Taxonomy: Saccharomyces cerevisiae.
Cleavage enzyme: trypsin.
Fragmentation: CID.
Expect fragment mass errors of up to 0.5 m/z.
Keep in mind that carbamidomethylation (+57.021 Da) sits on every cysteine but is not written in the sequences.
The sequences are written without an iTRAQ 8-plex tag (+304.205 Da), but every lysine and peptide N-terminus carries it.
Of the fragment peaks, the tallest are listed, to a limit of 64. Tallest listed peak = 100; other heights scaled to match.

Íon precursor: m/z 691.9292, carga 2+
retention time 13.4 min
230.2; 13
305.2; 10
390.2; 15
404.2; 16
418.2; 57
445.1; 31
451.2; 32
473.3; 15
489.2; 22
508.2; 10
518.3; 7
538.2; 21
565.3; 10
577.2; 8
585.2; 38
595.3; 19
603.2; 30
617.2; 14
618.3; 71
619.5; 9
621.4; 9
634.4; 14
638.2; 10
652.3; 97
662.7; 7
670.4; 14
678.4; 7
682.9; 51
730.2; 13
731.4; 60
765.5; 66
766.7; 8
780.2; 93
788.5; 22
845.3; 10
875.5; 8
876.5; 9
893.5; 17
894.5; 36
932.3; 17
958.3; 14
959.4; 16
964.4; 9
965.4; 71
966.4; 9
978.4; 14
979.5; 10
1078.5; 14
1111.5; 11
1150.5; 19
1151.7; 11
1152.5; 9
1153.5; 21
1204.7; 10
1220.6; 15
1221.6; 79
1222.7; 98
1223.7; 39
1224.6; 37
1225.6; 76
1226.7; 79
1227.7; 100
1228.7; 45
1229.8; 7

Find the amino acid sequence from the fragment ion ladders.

The precursor at m/z 691.9292 with charge 2+ has a neutral mass of 1381.844 Da.

y series from the C-terminal end, starting value H2O + H+ (19.018):
y1 451.2: +432.2 = K(+304.21)
y2 538.2: +87.0 = S
y3 595.3: +57.1 = G
y4 652.3: +57.0 = G
y5 765.5: +113.2 = L/I
y6 894.5: +129.0 = E
y7 965.4: +70.9 = A
Subtract the last y ion from the whole peptide (MH+): 417.5 = L/I with the terminal +304.21

From the N-terminus, the b series, with one proton (1.007) as its origin:
b1 418.2: +417.2 = L/I with the terminal +304.21
b2 489.2: +71.0 = A
b3 618.3: +129.1 = E
b4 731.4: +113.1 = L/I
b5 788.5: +57.1 = G
b6 845.3: +56.8 = G
b7 932.3: +87.0 = S
Final b -> MH+ less water: 432.5 = K(+304.21)

The peptide comes out as LAEIGGSK, calculated mass 1381.839 Da. The ladders do not distinguish L from I.

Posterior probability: 0.99
Ion assignments: 451.2 y1, 538.2 y2, 595.3 y3, 652.3 y4, 765.5 y5, 894.5 y6, 965.4 y7, 418.2 b1, 489.2 b2, 618.3 b3, 731.4 b4, 788.5 b5, 845.3 b6, 932.3 b7, 577.2 y3-H2O, 390.2 a1, 682.9 prec-H2O²⁺, 619.5 b3 iso1, 766.7 y5 iso1, 966.4 y7 iso1